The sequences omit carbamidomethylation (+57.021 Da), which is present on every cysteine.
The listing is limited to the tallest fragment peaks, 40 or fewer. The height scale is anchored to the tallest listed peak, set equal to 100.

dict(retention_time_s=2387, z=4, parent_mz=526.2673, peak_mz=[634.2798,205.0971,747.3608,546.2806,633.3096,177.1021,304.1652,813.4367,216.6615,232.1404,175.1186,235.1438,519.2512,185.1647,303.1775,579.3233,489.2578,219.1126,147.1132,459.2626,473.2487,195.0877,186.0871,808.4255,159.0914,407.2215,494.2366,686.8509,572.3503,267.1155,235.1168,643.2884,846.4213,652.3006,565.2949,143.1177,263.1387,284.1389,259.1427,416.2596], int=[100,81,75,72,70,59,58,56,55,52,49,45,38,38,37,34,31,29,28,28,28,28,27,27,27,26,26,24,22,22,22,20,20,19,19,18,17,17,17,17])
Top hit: ASRPAPLDHLAGEGPSGWQR
Est. probability: 0.90
Mods: none | Error: -2.5 ppm | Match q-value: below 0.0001 | Source protein: Paternally-expressed gene 3 protein (PEG3, Q6H236) | Position in protein: 813-832 | Species: Bos taurus | Observed mass: 2101.040 Da
Fragment assignments: y(4) at 546.2806, y(5) at 633.3096, y(1) at 175.1186, y(2) at 303.1775, y(3) at 489.2578, b(9)++ at 473.2487, b(8) at 808.4255, imm. W at 159.0914, b(14)++ at 686.8509
Probably mixed in: GFVLDATDGR [z=2] - b(2) at 205.0971, y(2) at 232.1404, b(3) at 304.1652, y(5) at 519.2512, y(6) at 634.2798, y(7) at 747.3608

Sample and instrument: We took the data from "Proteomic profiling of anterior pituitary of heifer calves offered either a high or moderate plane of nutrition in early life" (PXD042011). Organism: Bos taurus. Recorded for this sample: material: anterior pituitary; time: 21 weeks of age. The enzyme used for digestion was trypsin. Measured on Q Exactive HF (HCD).